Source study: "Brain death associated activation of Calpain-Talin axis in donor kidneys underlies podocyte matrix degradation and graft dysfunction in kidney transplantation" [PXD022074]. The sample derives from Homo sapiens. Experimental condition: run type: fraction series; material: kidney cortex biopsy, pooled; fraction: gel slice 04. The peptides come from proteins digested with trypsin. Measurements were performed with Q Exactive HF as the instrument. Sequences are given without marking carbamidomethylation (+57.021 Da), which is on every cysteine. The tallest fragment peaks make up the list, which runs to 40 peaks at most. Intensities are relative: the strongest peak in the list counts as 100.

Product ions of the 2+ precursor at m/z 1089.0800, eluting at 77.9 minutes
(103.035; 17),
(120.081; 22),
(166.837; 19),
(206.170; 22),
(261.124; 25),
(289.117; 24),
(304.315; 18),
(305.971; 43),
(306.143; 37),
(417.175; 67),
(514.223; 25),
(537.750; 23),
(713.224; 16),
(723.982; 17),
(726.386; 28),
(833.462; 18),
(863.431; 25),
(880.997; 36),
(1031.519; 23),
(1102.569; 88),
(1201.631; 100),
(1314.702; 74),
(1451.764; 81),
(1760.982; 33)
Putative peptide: [Delta:H(2)C(2)]-DFQPVLHLVALNSPLSGGMR, doubtful
Peak labels: y10 (1031.519), y11 (1102.569), y12 (1201.631), y13 (1314.702), y14 (1451.764), y17 (1760.982), y17²⁺ (880.997), b2 (289.117), b3 (417.175), b4 (514.223), b6 (726.386), b7 (863.431), a2 (261.124), immonium F (120.081)